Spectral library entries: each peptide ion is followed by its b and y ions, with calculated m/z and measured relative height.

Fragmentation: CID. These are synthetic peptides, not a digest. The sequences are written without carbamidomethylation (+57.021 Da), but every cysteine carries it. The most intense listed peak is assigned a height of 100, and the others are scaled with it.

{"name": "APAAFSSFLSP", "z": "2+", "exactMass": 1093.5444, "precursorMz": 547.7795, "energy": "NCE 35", "peak_mz": [169.097, 203.103, 240.134, 311.171, 316.187, 458.240, 463.255, 545.272, 550.287, 632.304, 637.319, 779.372, 784.388, 855.425, 892.456, 926.462, 979.488], "y": [1, 18, 1, 1, 1, 13, 3, 1, 1, 1, 9, 3, 2, 1, 58, 1, 100], "assignment": ["b2", "y2", "b3", "b4", "y3", "b5", "y4", "b6", "y5", "b7", "y6", "b8", "y7", "y8", "b9", "y9", "b10"]}

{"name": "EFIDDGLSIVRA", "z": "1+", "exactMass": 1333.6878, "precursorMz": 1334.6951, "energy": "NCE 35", "peak_mz": [458.309, 505.229, 545.341, 620.256, 658.425, 677.278, 715.446, 790.362, 830.473, 877.394, 945.500, 990.478, 1089.546, 1205.652, 1245.647], "y": [1, 1, 1, 1, 1, 1, 100, 1, 44, 1, 3, 1, 1, 1, 10], "assignment": ["y4", "b4", "y5", "b5", "y6", "b6", "y7", "b7", "y8", "b8", "y9", "b9", "b10", "y11", "b11"]}

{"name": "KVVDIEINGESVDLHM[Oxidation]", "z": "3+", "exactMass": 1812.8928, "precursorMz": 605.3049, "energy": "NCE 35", "peak_mz": [228.171, 266.115, 278.179, 303.112, 315.649, 327.239, 359.165, 399.242, 416.196, 423.687, 442.266, 452.197, 456.263, 484.774, 509.219, 531.223, 549.295, 555.350, 565.761, 592.812, 630.282, 630.292, 642.346, 684.393, 686.824, 699.859, 717.324, 744.338, 756.401, 793.872, 797.477, 824.931, 843.406, 846.366, 903.388, 911.520, 968.541, 1017.431, 1097.584, 1130.515, 1184.616, 1259.557, 1283.684, 1398.711], "y": [3, 2, 2, 12, 4, 7, 12, 7, 19, 5, 9, 11, 14, 10, 20, 100, 32, 42, 10, 15, 45, 45, 19, 29, 8, 23, 57, 9, 27, 9, 21, 47, 15, 10, 10, 12, 9, 5, 4, 1, 1, 1, 1, 1], "assignment": ["b2", "y4^2+", "b5^2+", "y2", "y5^2+", "b3", "y6^2+", "b7^2+", "y3", "y7^2+", "b4", "y8^2+", "b8^2+", "b9^2+", "y9^2+", "y4", "b10^2+", "b5", "y10^2+", "b11^2+", "y11^2+", "y5", "b12^2+", "b6", "y12^2+", "b13^2+", "y6", "y13^2+", "b14^2+", "y14^2+", "b7", "b15^2+", "y15^2+", "y7", "y8", "b8", "b9", "y9", "b10", "y10", "b11", "y11", "b12", "b13"]}

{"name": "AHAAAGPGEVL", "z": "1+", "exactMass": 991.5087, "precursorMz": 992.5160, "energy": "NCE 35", "peak_mz": [280.140, 351.178, 360.213, 417.234, 422.215, 479.236, 514.287, 571.309, 576.289, 633.310, 642.346, 713.383, 762.353, 784.420, 861.421, 921.479], "y": [1, 3, 1, 1, 14, 16, 15, 21, 1, 4, 14, 9, 41, 10, 100, 2], "assignment": ["b3", "b4", "y3", "y4", "b5", "b6", "y5", "y6", "b7", "b8", "y7", "y8", "b9", "y9", "b10", "y10"]}

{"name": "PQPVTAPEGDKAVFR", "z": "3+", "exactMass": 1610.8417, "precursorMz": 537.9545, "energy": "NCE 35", "peak_mz": [161.597, 175.119, 211.132, 226.119, 322.187, 323.171, 368.211, 396.722, 421.256, 422.240, 461.243, 492.293, 545.288, 594.325, 595.812, 596.304, 620.388, 645.346, 645.838, 691.377, 719.372, 735.415, 757.902, 792.436, 820.420, 877.441, 921.479, 992.468, 1018.532, 1089.569, 1120.563, 1190.616, 1191.600, 1289.685, 1290.669], "y": [1, 2, 1, 100, 2, 1, 1, 13, 3, 3, 1, 7, 5, 3, 23, 13, 6, 6, 5, 1, 1, 1, 3, 3, 2, 1, 1, 2, 15, 2, 1, 2, 1, 1, 1], "assignment": ["y2^2+", "y1", "y3^2+", "b2", "y2", "b3", "y6^2+", "y7^2+", "y3", "b4", "y8^2+", "y4", "y10^2+", "b6", "y11^2+", "b12^2+", "y5", "y12^2+", "b13^2+", "b7", "b14^2+", "y6", "y14^2+", "y7", "b8", "b9", "y8", "b10", "y9", "y10", "b11", "y11", "b12", "y12", "b13"]}

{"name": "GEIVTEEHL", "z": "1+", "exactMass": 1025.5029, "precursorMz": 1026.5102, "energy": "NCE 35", "peak_mz": [300.155, 398.203, 399.224, 500.271, 527.246, 628.294, 629.314, 727.362, 758.357, 840.446, 895.416, 969.489], "y": [1, 10, 3, 2, 9, 30, 6, 16, 12, 19, 100, 1], "assignment": ["b3", "y3", "b4", "b5", "y4", "y5", "b6", "y6", "b7", "y7", "b8", "y8"]}

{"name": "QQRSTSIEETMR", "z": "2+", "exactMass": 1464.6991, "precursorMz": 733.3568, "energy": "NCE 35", "peak_mz": [257.124, 306.159, 401.214, 407.207, 413.226, 433.208, 500.258, 530.257, 536.250, 580.781, 601.305, 605.298, 646.301, 665.292, 669.328, 688.337, 778.376, 801.421, 865.408, 930.464, 966.456, 1053.488, 1059.506, 1160.554, 1209.589, 1291.595, 1337.648], "y": [2, 7, 3, 75, 16, 1, 15, 7, 88, 14, 27, 41, 29, 46, 100, 41, 33, 21, 43, 91, 34, 81, 73, 13, 4, 42, 2], "assignment": ["b2", "y2", "b7^2+", "y3", "b3", "y7^2+", "b4", "b9^2+", "y4", "b10^2+", "b5", "y10^2+", "b11^2+", "y5", "y11^2+", "b6", "y6", "b7", "y7", "b8", "y8", "y9", "b9", "b10", "y10", "b11", "y11"]}